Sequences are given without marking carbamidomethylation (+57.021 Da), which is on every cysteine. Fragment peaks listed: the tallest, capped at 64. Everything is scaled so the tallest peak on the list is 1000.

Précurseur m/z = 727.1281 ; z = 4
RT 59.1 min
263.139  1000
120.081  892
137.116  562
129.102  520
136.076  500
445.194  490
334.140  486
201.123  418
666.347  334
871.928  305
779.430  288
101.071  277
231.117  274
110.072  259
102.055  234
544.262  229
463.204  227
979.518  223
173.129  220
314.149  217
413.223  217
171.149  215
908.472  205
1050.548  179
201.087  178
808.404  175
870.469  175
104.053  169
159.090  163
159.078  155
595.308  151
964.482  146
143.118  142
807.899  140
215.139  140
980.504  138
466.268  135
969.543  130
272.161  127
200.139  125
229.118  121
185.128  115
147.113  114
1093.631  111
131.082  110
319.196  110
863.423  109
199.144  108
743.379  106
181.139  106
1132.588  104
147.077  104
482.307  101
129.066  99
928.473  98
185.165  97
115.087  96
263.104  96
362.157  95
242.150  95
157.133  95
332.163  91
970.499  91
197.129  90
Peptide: SAIAKQAADQMKNQEQLAAELAEFTAK (0.99)
Molecular formula: C124H205N35O43S
Intensity explained: 42%
Backbone bonds with an ion: 14 of 26
Organism: Homo sapiens
Peak identities: y1 +K = 147.11 | y3 +TA = 319.20 | y4 +F = 466.27 | y5 +E = 595.31 | y6 +A = 666.35 | y7 +L = 779.43 | y8 +E = 908.47 | y9 +A = 979.52 | y10 +A = 1050.55 | b2 +SA = 159.08 | b3 +I = 272.16 | b14²⁺ = 743.38 | b15²⁺ +E = 807.90 | b16²⁺ +Q = 871.93 | b17²⁺ +L = 928.47 | y1-H2O = 129.10 | y2-H2O = 200.14 | y2-NH3 = 201.12 | b16-NH3²⁺ = 863.42 | a2 = 131.08 | imm(Q) = 101.07 | imm(E) = 102.06 | imm(M) = 104.05 | imm(F) = 120.08 | b15²⁺ isotope = 808.40

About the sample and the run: Biological source: Homo sapiens. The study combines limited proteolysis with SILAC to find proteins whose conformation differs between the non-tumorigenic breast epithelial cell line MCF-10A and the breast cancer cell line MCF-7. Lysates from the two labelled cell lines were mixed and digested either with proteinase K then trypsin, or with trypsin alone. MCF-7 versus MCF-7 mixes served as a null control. Recorded for this sample: strain: MCF-7; material: cell lysate; method: SILAC, Q Exactive; silac pair: MCF-7 vs MCF-7 control. Proteolytic enzyme: trypsin. Peptides were fragmented with HCD.